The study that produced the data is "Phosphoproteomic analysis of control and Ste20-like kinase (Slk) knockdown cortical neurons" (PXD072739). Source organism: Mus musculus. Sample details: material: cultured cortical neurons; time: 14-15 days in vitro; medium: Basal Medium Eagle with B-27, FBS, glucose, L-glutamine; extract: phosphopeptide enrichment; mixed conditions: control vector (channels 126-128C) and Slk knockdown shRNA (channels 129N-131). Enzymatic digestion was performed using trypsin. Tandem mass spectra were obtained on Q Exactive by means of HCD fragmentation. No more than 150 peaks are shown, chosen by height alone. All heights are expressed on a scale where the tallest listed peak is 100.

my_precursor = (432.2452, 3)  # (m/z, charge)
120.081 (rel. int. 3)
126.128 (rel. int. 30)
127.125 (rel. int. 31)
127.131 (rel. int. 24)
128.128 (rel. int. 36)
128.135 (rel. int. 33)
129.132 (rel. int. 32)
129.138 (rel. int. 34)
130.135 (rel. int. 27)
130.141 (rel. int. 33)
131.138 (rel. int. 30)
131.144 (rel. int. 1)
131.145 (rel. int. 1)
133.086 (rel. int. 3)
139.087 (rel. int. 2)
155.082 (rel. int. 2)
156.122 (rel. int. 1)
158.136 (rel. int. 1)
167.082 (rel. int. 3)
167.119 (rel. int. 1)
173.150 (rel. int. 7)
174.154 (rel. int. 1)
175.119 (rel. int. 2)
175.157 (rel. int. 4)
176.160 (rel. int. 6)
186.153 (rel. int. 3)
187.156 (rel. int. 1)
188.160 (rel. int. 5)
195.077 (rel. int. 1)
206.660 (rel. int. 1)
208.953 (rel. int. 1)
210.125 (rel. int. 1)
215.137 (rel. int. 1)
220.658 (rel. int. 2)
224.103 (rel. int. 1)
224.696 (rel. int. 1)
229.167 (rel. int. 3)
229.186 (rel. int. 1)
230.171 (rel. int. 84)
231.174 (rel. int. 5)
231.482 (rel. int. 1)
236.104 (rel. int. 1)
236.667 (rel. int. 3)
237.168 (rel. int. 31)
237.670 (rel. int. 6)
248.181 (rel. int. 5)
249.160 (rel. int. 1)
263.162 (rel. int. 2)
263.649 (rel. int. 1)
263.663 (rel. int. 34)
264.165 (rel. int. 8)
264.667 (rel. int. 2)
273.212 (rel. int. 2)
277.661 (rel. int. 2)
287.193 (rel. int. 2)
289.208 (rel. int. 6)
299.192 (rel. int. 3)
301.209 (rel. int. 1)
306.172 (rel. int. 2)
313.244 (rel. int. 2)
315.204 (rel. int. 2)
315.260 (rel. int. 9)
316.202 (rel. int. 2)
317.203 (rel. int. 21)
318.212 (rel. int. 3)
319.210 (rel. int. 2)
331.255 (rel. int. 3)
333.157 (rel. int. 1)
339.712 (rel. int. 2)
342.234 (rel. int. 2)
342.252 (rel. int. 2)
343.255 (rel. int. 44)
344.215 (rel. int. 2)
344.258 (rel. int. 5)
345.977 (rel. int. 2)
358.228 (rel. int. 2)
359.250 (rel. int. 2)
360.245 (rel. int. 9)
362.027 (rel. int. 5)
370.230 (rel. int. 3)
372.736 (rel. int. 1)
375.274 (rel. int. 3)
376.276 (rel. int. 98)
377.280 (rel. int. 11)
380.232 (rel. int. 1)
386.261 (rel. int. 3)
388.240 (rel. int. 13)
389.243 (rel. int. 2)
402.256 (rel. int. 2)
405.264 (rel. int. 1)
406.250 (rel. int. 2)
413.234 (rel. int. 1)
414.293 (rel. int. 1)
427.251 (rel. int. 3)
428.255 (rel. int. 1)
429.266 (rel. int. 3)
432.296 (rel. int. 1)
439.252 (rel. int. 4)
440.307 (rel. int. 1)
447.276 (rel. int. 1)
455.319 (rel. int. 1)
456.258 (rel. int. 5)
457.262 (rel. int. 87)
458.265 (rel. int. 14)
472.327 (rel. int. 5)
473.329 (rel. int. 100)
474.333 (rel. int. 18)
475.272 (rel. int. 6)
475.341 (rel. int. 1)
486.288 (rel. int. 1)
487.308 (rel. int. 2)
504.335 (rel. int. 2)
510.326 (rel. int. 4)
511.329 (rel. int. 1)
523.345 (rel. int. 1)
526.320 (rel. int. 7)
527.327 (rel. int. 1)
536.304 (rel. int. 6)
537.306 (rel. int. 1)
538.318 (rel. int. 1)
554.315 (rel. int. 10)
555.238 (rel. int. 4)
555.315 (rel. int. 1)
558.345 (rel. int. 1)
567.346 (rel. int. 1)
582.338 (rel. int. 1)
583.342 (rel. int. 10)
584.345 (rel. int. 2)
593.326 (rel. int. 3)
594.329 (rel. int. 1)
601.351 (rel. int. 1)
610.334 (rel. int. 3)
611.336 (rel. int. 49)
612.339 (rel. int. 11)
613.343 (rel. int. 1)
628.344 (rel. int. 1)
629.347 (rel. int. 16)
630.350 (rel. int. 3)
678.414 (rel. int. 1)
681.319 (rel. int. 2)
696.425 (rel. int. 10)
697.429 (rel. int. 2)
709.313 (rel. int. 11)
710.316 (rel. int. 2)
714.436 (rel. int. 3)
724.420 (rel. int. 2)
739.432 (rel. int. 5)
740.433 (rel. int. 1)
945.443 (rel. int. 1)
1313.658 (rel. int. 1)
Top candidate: [+229.1629]-SAS[+79.9663]PGLPK[+229.1629] - firm, 99%
Elemental formula: C49[13C]8H98N11[15N]2O18P
Theoretical neutral mass: 1293.7099 Da
Intensity explained: 72%
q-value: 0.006
Measured neutral mass: 1293.714 Da
Ions assigned: 126.128 -> reporter ion; 127.125 -> reporter ion; 127.131 -> reporter ion; 128.128 -> reporter ion; 128.135 -> reporter ion; 129.132 -> reporter ion; 129.138 -> reporter ion; 130.135 -> reporter ion; 130.141 -> reporter ion; 131.138 -> reporter ion; 131.144 -> reporter ion; 131.145 -> reporter ion; 155.082 -> internal PG; 230.171 -> tag ion; 231.174 -> tag ion M+1; 237.168 -> y2^2; 237.670 -> y2^2 M+1; 289.208 -> a1; 317.203 -> b1; 359.250 -> y1-NH3; 360.245 -> a2; 370.230 -> b2-H2O; 376.276 -> y1; 377.280 -> y1 M+1; 388.240 -> b2; 389.243 -> b2 M+1; 455.319 -> y2-H2O; 457.262 -> b3-H3PO4; 458.265 -> b3-H3PO4 M+1; 473.329 -> y2; 474.333 -> y2 M+1; 554.315 -> b4-H3PO4; 555.238 -> b3; 555.315 -> b4-H3PO4 M+1; 611.336 -> b5-H3PO4; 612.339 -> b5-H3PO4 M+1; 613.343 -> b5-H3PO4 M+2; 681.319 -> a5; 709.313 -> b5; 710.316 -> b5 M+1; 724.420 -> b6-H3PO4